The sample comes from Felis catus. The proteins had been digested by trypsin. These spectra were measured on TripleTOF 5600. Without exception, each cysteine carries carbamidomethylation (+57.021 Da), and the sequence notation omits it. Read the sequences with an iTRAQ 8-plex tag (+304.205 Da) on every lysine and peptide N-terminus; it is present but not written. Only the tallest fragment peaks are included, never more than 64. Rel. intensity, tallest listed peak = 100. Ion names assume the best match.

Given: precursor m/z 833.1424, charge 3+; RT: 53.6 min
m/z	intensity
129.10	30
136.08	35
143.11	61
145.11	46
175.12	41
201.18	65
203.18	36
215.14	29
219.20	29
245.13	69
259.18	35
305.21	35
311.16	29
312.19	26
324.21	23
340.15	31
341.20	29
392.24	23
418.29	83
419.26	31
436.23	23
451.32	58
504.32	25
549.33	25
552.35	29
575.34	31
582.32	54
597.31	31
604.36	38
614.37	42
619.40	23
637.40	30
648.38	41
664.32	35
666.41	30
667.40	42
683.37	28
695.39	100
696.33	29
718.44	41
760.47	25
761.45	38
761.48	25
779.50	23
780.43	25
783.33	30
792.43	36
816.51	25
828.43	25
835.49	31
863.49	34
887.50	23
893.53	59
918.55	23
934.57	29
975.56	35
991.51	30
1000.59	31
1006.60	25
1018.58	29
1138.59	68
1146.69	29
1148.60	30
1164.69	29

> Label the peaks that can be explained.
451.32: y1, 614.37: y2, 761.45: y3, 418.29: b1, 666.41: b3, 893.53: b5, 1164.69: b8, 761.48: b4-H2O, 1146.69: b8-H2O, 136.08: immonium Y, 305.21: intact tag

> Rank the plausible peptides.
  IFTLNLSAPFISQFYK	firm, 99%

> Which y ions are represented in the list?
y1, y2 and y3.

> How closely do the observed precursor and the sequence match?
The expected m/z is 833.1487, making the error -7.5 ppm.